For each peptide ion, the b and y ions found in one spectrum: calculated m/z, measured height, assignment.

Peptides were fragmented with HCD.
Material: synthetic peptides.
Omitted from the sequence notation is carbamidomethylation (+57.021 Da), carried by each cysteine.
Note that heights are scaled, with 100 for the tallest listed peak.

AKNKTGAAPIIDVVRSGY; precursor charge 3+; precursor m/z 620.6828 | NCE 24
182.081 <7> "y1"
200.139 <8> "b2"
239.103 <4> "y2"
314.182 <1> "b3"
326.135 <3> "y3"
336.195 <1> "b7++"
340.690 <2> "y6++"
371.714 <8> "b8++"
420.240 <46> "b9++"
442.277 <2> "b4"
454.745 <14> "y8++"
476.782 <81> "b10++"
482.236 <14> "y4"
533.324 <52> "b11++"
559.814 <63> "y10++"
581.304 <45> "y5"
590.838 <46> "b12++"
595.332 <4> "y11++"
640.372 <24> "b13++"
671.383 <7> "b7"
680.373 <31> "y6"
689.906 <6> "b14++"
742.421 <40> "b8"
767.957 <8> "b15++"
773.933 <1> "y15++"
795.400 <100> "y7"
811.473 <2> "b16++"
830.954 <15> "y16++"
839.984 <6> "b17++"
908.484 <61> "y8"
952.557 <29> "b10"
1021.568 <10> "y9"
1065.641 <1> "b11"
1118.620 <8> "y10"
1180.668 <2> "b12"

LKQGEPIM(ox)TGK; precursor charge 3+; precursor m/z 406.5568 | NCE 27
147.113 <5> "y1"
204.134 <12> "y2"
226.612 <2> "y4++"
242.186 <10> "b2"
278.658 <13> "b5++"
305.182 <24> "y3"
327.184 <27> "b6++"
331.681 <100> "y6++"
370.245 <8> "b3"
383.727 <2> "b7++"
427.266 <3> "b4"
452.217 <78> "y4"
552.790 <20> "y10++"
556.309 <21> "b5"
565.301 <26> "y5"
653.362 <11> "b6"
662.354 <64> "y6"
766.446 <3> "b7"
848.418 <3> "y8"

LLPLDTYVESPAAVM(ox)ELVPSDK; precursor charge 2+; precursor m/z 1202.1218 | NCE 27
227.175 <3> "b2"
262.140 <2> "y2"
324.228 <4> "b3"
349.172 <2> "y3"
437.312 <1> "b4"
446.225 <100> "y4"
545.293 <11> "y5"
552.339 <1> "b5"
653.387 <4> "b6"
658.377 <2> "y6"
787.420 <2> "y7"
816.450 <6> "b7"
915.519 <6> "b8"
934.455 <4> "y8"
1033.523 <3> "y9"
1044.561 <5> "b9"
1089.038 <22> "y20++"
1104.561 <3> "y10"
1131.593 <4> "b10"
1145.580 <2> "y21++"
1175.598 <1> "y11"
1272.650 <23> "y12"
1359.682 <16> "y13"
1488.725 <15> "y14"
1587.793 <10> "y15"
1750.857 <4> "y16"
1851.904 <2> "y17"
1958.019 <2> "b18"
1966.931 <1> "y18"

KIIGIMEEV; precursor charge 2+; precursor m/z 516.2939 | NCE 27
118.086 <72> "y1"
242.186 <7> "b2"
247.129 <23> "y2"
355.270 <31> "b3"
376.171 <9> "y3"
393.233 <5> "b7++"
412.292 <4> "b4"
507.212 <33> "y4"
525.376 <84> "b5"
656.416 <38> "b6"
677.317 <4> "y6"
785.459 <79> "b7"
790.401 <8> "y7"
914.502 <100> "b8"

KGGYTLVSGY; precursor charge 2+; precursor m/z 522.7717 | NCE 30
182.081 <100> "y1"
239.103 <63> "y2"
326.135 <35> "y3"
403.724 <2> "b8++"
406.208 <4> "b4"
425.203 <4> "y4"
507.256 <8> "b5"
620.340 <41> "b6"
719.409 <56> "b7"
806.441 <27> "b8"
863.462 <23> "b9"

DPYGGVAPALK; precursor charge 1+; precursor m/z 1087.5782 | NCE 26
260.197 <2> "y2"
376.150 <1> "b3"
428.287 <78> "y4"
433.172 <1> "b4"
490.193 <4> "b5"
499.324 <32> "y5"
589.262 <16> "b6"
598.392 <3> "y6"
655.414 <6> "y7"
660.299 <41> "b7"
712.435 <12> "y8"
757.352 <2> "b8"
828.389 <9> "b9"
875.499 <7> "y9"
941.473 <18> "b10"
972.551 <100> "y10"

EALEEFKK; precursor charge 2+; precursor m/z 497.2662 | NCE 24
147.113 <44> "y1"
201.087 <67> "b2"
275.208 <17> "y2"
314.171 <12> "b3"
340.684 <7> "y5++"
397.226 <71> "y6++"
422.276 <37> "y3"
432.745 <42> "y7++"
443.214 <6> "b4"
551.319 <67> "y4"
572.256 <6> "b5"
680.361 <100> "y5"
719.325 <5> "b6"
793.445 <98> "y6"
847.420 <12> "b7"
864.483 <10> "y7"

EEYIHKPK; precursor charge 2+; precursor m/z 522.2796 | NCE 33
147.113 <15> "y1"
244.166 <99> "y2"
255.163 <14> "y4++"
259.092 <69> "b2"
311.705 <6> "y5++"
372.261 <65> "y3"
393.237 <45> "y6++"
422.156 <35> "b3"
457.758 <25> "y7++"
509.319 <100> "y4"
622.404 <45> "y5"
672.299 <8> "b5"
785.467 <64> "y6"
800.394 <13> "b6"
897.446 <12> "b7"
914.509 <7> "y7"

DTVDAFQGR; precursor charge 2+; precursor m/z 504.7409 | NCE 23
175.119 <1> "y1"
217.082 <41> "b2"
232.140 <11> "y2"
316.150 <7> "b3"
360.199 <16> "y3"
396.704 <25> "y7++"
431.177 <12> "b4"
447.227 <2> "y8++"
502.214 <8> "b5"
507.267 <38> "y4"
578.305 <34> "y5"
649.283 <2> "b6"
693.331 <100> "y6"
792.400 <37> "y7"

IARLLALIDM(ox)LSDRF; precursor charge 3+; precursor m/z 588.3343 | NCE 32
166.086 <8> "y1"
185.128 <4> "b2"
284.202 <1> "b5++"
319.721 <4> "b6++"
322.187 <15> "y2"
341.230 <5> "b3"
376.263 <5> "b7++"
392.687 <3> "y6++"
432.805 <1> "b8++"
437.214 <10> "y3"
450.200 <3> "y7++"
454.314 <4> "b4"
490.319 <6> "b9++"
506.742 <2> "y8++"
524.246 <70> "y4"
637.330 <42> "y5"
638.435 <64> "b6"
751.519 <100> "b7"
784.366 <14> "y6"
799.458 <1> "b14++"
825.456 <1> "y14++"
864.603 <15> "b8"
899.393 <31> "y7"
979.630 <16> "b9"
1012.477 <5> "y8"
1126.665 <4> "b10"